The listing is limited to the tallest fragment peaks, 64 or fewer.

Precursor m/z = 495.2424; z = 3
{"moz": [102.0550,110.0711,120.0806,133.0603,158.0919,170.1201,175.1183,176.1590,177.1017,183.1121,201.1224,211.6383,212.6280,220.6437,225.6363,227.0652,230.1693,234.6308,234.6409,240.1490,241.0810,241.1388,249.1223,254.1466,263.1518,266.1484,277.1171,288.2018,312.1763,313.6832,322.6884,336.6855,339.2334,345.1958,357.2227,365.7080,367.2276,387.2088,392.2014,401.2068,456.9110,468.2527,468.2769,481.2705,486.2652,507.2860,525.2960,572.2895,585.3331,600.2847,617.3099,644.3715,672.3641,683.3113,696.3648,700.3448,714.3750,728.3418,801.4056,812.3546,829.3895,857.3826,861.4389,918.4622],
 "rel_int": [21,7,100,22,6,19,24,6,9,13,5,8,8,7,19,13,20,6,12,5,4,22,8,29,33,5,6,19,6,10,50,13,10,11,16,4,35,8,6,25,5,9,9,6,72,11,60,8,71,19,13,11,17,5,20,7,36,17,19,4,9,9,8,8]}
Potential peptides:
1. [+229.1629]-HTGFEVES[+79.9663]LR | 99%
PTMs: a TMT 6/10/11-plex tag on the N-terminus and phosphorylation on S8 | Molecular formula: C59[13C]4H100N16[15N]O22P | Calculated monoisotopic mass: 1482.7071 Da | Mass error: -1.2 ppm | Bond coverage: 7 of 9 | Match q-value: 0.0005 | Source protein: Glycoprotein IX (Platelet) precursor (gp9, A0A8M9PTA8) | Order not shown by the fragments: V6-S8
Fragment annotation: 175.1183 y1 +R; 288.2018 y2 +L; 683.3113 y5 +VES[+79.9663]; 812.3546 y6 +E; 367.2276 b1 +[+229.1629]-H; 468.2769 b2 +T; 234.6409 b2^2+; 525.2960 b3 +G; 263.1518 b3^2+; 672.3641 b4 +F; 336.6855 b4^2+; 801.4056 b5 +E; 401.2068 b5^2+; 158.0919 y1-NH3; 357.2227 y3-H3PO4; 486.2652 y4-H3PO4; 585.3331 y5-H3PO4; 714.3750 y6-H3PO4; 861.4389 y7-H3PO4; 918.4622 y8-H3PO4; 225.6363 b2-H2O^2+; 507.2860 b3-H2O; 254.1466 b3-H2O^2+; 392.2014 b5-H2O^2+; 339.2334 a1; 644.3715 a4; 249.1223 int(FE-CO); 277.1171 int(FE); 102.0550 immonium E; 110.0711 immonium H; 120.0806 immonium F; 230.1693 cleaved tag

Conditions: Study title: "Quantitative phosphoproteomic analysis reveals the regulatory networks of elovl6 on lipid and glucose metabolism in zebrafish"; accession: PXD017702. The sample analysed here came from Danio rerio. Conditions of this sample: material: liver; extract: IMAC phosphopeptide enrichment; tmt mix: wild type and elovl6 knockout livers. Digested with trypsin. MS2 spectra: HCD, acquired on Q Exactive Plus.